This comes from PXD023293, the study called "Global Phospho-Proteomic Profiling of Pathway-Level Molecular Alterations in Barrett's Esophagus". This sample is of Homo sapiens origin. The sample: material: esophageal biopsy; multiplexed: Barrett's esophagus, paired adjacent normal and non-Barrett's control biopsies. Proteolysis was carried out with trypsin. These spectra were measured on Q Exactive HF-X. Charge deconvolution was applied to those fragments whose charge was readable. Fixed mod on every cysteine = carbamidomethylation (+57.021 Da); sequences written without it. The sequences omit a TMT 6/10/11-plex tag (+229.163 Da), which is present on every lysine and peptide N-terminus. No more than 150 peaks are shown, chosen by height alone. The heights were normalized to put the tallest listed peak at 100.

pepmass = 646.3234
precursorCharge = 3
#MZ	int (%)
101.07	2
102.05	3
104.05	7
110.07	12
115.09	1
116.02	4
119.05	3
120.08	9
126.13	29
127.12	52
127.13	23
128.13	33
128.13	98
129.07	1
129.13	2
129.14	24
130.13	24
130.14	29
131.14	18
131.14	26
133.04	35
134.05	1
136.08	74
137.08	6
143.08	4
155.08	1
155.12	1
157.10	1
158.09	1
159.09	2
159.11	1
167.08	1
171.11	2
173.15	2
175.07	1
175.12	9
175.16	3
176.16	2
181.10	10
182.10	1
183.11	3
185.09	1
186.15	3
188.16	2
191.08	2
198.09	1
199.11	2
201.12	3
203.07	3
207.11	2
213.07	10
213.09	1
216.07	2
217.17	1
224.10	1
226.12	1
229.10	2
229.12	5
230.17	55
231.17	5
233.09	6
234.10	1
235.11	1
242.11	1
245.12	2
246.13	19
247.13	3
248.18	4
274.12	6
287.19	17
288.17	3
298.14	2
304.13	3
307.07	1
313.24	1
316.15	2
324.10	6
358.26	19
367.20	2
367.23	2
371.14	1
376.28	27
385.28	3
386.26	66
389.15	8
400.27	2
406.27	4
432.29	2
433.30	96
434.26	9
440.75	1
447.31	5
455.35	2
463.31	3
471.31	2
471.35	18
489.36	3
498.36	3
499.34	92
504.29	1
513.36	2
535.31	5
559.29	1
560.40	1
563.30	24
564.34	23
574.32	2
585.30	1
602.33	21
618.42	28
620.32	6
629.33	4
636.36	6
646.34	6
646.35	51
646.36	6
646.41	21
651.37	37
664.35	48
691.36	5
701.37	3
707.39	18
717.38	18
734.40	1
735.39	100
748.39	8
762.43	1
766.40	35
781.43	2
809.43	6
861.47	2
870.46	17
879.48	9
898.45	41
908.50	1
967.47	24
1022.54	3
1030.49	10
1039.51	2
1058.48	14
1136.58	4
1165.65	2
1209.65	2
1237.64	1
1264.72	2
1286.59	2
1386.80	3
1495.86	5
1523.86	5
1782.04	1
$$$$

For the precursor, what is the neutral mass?
Multiplying (m/z − 1.00728) by 3 gives a neutral mass of 1935.948 Da.

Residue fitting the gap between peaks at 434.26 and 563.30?
Observed 129.04, residue mass 129.04, matched to glutamate (E).

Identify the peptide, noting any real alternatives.
GFETAYCIDSMGK (firm)

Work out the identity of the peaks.
102.05 imm(E), 104.05 imm(M), 120.08 imm(F), 126.13 tag reporter, 127.12 tag reporter, 127.13 tag reporter, 128.13 tag reporter, 128.13 tag reporter, 129.13 tag reporter, 129.14 tag reporter, 130.13 tag reporter, 130.14 tag reporter, 131.14 tag reporter, 131.14 tag reporter, 133.04 imm(C(cam)), 134.05 imm(C(cam)) iso1, 136.08 imm(Y), 137.08 imm(Y) iso1, 175.07 int(DS-28), 201.12 int(ID-28), 203.07 int(DS), 207.11 int(AY-28), 229.12 int(ID), 230.17 whole tag, 231.17 whole tag iso1, 235.11 int(AY), 246.13 int(CI-28), 247.13 int(CI-28) iso1, 274.12 int(CI), 287.19 b1, 298.14 int(IDS-18), 316.15 int(IDS), 324.10 int(YC), 358.26 y1-18, 376.28 y1, 389.15 int(CID), 406.27 a2, 433.30 y2, 434.26 b2, 535.31 a3, 563.30 b3, 564.34 y3, 636.36 a4, 651.37 y4, 664.35 b4, 707.39 a5, 717.38 b5-18, 735.39 b5, 748.39 y5-18, 766.40 y5, 861.47 y6-18, 870.46 a6, 879.48 y6, 898.45 b6, 1030.49 a7, 1039.51 y7, 1058.48 b7, 1286.59 b9

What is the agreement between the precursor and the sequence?
Error in ppm: +0.4 (calculated m/z 646.3231).

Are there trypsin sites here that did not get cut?
No missed sites.

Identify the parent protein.
N-acetylgalactosaminyltransferase 7 (GALNT7, Q86SF2), residues 539 to 551.